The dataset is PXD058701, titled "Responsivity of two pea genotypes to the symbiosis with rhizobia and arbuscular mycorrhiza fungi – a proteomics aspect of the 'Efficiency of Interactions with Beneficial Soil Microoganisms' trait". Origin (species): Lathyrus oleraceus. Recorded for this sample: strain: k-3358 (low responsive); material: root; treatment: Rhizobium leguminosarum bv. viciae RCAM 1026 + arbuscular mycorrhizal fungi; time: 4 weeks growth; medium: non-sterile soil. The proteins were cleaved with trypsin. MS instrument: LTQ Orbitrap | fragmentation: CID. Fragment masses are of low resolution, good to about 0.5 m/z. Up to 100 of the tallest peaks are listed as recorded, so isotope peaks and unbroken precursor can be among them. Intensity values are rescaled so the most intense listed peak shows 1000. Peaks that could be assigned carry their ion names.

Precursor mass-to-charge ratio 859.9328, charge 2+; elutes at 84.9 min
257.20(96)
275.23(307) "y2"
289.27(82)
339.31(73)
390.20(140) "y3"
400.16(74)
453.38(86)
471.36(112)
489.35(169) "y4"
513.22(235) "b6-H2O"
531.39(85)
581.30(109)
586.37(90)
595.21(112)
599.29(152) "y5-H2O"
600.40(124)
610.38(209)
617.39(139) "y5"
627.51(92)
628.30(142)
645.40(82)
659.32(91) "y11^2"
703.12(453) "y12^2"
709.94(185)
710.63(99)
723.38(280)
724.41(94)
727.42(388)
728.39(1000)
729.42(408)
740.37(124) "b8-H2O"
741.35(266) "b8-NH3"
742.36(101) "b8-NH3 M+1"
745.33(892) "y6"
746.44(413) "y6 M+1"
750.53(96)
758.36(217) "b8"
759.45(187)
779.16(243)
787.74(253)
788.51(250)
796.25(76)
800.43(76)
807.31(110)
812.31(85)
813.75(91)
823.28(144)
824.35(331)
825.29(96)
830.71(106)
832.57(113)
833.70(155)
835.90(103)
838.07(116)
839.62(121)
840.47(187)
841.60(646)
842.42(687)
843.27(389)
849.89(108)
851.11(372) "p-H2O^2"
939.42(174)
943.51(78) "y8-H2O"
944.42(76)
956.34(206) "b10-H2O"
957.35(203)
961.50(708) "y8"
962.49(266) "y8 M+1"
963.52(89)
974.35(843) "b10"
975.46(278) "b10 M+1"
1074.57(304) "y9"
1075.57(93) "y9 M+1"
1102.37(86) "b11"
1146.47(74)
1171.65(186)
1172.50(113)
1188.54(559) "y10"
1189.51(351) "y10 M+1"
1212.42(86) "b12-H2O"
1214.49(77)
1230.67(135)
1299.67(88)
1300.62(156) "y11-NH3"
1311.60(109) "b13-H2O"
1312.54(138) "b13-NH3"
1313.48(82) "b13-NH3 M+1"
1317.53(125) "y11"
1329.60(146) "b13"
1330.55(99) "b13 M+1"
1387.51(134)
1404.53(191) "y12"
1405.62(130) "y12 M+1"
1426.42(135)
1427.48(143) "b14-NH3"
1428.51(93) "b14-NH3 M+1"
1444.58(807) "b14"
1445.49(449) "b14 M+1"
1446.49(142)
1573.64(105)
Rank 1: SGGLSENLTDQQVDKK
ID confidence: near certain
Modified residues: none | Calculated mass: 1717.8483 Da | Mass error: +1.6 ppm | Explained intensity: 50% | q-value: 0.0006 | Order taken from the database: S1-L4, T9-D10